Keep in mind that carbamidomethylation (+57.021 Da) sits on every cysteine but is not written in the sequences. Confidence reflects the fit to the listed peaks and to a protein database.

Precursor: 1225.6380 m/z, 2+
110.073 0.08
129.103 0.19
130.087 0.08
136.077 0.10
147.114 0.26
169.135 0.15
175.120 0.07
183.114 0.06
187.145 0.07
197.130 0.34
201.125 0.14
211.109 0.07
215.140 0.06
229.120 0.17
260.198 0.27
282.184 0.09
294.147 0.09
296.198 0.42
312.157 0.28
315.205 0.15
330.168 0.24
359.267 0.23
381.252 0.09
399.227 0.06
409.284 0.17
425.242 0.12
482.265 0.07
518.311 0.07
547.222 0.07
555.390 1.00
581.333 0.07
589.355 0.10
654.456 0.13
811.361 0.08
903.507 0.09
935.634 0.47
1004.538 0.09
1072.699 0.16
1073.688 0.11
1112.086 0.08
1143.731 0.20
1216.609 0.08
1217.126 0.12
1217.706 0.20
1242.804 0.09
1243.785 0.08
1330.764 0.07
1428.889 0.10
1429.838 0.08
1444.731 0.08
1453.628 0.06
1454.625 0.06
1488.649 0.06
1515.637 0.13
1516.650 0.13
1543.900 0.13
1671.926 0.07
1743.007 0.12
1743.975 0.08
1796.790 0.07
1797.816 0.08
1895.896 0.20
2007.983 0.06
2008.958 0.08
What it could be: {"EVTLGCDSCWVAHPALVPVVLK": "99%"}
Modifications: only the fixed ones | Calculated monoisotopic mass: 2449.2498 Da | Mass error: +4.8 ppm | Bonds covered: 12 of 21 | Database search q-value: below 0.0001 | Protein match: Malate synthase (MLS1, Q5APD2) | Neutral mass: 2449.261 Da | Residues the ladder does not order: E1-V2, L4-C9, P14-L16, P18-V19
Peaks accounted for: Imm-H at 110.073, y1-H2O at 129.103, y1-NH3 at 130.087, y1 at 147.114, int. VP-CO at 169.135, int. TL-CO at 187.145, int. VP at 197.130, a2 at 201.125, b2-H2O at 211.109, int. TL at 215.140, b2 at 229.120, y2 at 260.198, int. PAL at 282.184, int. VPV at 296.198, b3-H2O at 312.157, b3 at 330.168, y3 at 359.267, int. PALV at 381.252, int. LVPV at 409.284, b4-H2O at 425.242, b5-H2O at 482.265, y5 at 555.390, y6 at 654.456, y9 at 935.634, y10 at 1072.699, y11 at 1143.731, p-NH3 2+ at 1217.126, y12 at 1242.804, y13 at 1428.889, b13 at 1515.637, b13 isotope at 1516.650, b17 at 1895.896

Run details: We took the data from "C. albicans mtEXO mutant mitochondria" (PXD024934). Sample species: Candida albicans. Sample conditions: material: isolated mitochondria; extract: FASP trypsin digest. The proteins were cleaved with trypsin. Which instrument and fragmentation? LTQ Orbitrap Elite and HCD.